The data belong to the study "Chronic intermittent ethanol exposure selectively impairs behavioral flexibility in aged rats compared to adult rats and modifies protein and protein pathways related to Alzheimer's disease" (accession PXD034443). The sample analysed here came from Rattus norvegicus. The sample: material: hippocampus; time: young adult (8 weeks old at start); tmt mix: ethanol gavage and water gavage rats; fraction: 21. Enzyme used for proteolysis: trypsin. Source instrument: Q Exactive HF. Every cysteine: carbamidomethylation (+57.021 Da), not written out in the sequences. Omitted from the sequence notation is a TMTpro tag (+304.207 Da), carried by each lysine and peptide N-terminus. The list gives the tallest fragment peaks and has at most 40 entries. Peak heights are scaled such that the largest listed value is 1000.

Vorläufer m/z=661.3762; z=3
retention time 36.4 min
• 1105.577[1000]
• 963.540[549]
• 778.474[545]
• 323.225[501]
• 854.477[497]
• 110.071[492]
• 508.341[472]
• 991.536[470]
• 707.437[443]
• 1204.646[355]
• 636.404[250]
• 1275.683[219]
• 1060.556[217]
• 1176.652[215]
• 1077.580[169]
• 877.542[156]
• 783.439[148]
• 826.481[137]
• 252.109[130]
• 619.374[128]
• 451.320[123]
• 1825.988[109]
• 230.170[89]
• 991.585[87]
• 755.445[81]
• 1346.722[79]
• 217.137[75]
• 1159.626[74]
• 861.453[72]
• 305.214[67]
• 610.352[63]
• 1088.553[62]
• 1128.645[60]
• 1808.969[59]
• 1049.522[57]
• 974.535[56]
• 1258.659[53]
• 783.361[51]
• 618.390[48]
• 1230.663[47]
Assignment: MISFAHNVAAQGK 0.99
Calculated monoisotopic mass: 1981.1064 Da | Mass error: +0.2 ppm | Explained intensity: 83% | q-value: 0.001 | Protein: Rab GDP dissociation inhibitor beta (Gdi2, P50399) | Residues: 336-348 | Species: Rattus norvegicus | Measured neutral mass: 1981.107 Da | Residues whose order the peaks leave open: M1-F4
Peaks accounted for:
b7: 1105.577
a6: 963.540
y5: 778.474
b5: 854.477
imm. H: 110.071
y2: 508.341
b6: 991.536
y4: 707.437
b8: 1204.646
y3: 636.404
b9: 1275.683
a8: 1176.652
a7: 1077.580
y6: 877.542
b4: 783.439
a5: 826.481
internal HN: 252.109
y3-NH3: 619.374
y1: 451.320
y7: 991.585
a4: 755.445
b10: 1346.722
tag ion: 305.214
b7-NH3: 1088.553
y8: 1128.645
b9-NH3: 1258.659
y3-H2O: 618.390